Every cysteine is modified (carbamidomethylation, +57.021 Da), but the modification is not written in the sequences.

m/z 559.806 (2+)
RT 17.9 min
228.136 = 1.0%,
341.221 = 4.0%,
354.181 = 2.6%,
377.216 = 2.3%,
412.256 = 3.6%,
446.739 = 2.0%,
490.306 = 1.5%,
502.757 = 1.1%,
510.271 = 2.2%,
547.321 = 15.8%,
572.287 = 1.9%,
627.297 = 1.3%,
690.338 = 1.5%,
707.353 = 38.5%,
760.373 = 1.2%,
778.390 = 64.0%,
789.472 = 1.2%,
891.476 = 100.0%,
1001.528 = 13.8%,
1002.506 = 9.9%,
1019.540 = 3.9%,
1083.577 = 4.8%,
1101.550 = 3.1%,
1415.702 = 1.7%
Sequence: VQLACGLTTR - 0.99
PTMs: only the fixed ones
Chemical formula: C46H83N15O15S
Precursor neutral mass: 1117.597 Da
Assignments:
m/z 377.216: y3
m/z 490.306: y4
m/z 547.321: y5
m/z 707.353: y6
m/z 354.181: y6^2
m/z 778.390: y7
m/z 891.476: y8
m/z 1019.540: y9
m/z 510.271: y9^2
m/z 228.136: b2
m/z 341.221: b3
m/z 412.256: b4
m/z 572.287: b5
m/z 760.373: y7-H2O
m/z 1001.528: y9-H2O
m/z 1002.506: y9-NH3

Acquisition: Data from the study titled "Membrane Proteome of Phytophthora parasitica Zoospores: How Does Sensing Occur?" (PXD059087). Taxon: Phytophthora nicotianae. Conditions of this sample: material: zoospore flagella membrane fraction; time: zoospore stage; medium: V8 liquid medium, then 2% water agar for 7 days, zoospores released in water; extract: membrane-enriched (Mem-PER), SDS-PAGE gel band in-gel tryptic digest. Digestion protease: trypsin. The instrument in this experiment was timsTOF Pro.